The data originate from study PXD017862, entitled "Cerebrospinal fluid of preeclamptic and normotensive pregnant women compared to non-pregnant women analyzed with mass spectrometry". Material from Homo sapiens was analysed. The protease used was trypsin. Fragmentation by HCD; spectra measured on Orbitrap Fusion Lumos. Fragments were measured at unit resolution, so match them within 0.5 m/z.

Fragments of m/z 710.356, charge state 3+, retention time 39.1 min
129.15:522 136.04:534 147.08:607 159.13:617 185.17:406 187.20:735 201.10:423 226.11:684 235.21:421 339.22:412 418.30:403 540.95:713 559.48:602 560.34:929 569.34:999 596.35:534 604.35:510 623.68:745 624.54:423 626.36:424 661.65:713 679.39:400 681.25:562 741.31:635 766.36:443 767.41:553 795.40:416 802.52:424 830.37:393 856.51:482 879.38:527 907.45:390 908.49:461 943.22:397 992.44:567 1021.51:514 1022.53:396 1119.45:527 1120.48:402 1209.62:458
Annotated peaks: 147.08 [y1], 418.30 [y4], 604.35 [y6], 741.31 [y7], 540.95 [y10 2+], 569.34 [y11 2+], 767.41 [y15 2+], 201.10 [b2], 596.35 [b5], 766.36 [b7], 879.38 [b8], 992.44 [b9], 856.51 [b16 2+], 661.65 [b19 3+]
Candidate: AEEEHLGILGPQ(+0.98)LHADVGDK
ID confidence: probable, 95%
Chemical formula: C92H145N25O33
Bond coverage: 10 of 19
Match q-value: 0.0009
From protein: Ceruloplasmin (CP, P00450)
Protein positions: 800-819
Stretches of unproven order: A1-E2, E3-H5, L6-G7, P11-L13, A15-D16, V17-D19